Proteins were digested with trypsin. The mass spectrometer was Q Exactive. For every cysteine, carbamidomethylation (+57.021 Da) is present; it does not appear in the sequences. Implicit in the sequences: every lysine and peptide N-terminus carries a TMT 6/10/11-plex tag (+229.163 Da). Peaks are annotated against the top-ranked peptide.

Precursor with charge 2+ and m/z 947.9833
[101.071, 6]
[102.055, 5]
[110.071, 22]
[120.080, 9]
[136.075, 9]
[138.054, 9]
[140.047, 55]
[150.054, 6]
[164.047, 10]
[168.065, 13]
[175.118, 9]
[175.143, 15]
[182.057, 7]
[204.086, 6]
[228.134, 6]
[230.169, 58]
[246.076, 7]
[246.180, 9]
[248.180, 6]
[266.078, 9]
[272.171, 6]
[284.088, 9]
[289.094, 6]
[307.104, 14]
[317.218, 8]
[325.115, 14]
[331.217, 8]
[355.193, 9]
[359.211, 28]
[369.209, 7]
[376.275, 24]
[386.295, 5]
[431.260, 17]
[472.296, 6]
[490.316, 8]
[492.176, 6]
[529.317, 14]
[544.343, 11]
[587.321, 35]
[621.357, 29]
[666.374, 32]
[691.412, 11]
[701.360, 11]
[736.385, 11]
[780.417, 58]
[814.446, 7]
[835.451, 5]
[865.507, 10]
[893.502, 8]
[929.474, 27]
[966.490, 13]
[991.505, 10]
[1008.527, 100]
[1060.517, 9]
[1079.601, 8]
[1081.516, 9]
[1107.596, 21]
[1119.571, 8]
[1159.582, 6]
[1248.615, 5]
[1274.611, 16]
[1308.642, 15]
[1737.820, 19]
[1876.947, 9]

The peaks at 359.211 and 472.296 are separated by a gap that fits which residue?
Taking the difference yields 113.085, in agreement with leucine or isoleucine (L/I), residue mass 113.084.

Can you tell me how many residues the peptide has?
Length: 12 residues.

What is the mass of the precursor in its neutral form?
1893.952 Da; that is (m/z − 1.00728) times 2.

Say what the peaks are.
y1 at 376.275; y2 at 490.316; y3 at 621.357; y4 at 736.385; y5 at 835.451; y6 at 966.490; y7 at 1081.516; y9 at 1308.642; b1 at 359.211; b2 at 472.296; b3 at 587.321; b4 at 701.360; b5 at 814.446; b6 at 929.474; b7 at 1060.517; b8 at 1159.582; b9 at 1274.611; a1 at 331.217; immonium E at 102.055; tag ion at 230.169

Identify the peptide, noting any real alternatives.
EIDNLDMVDMNK, near certain, 99%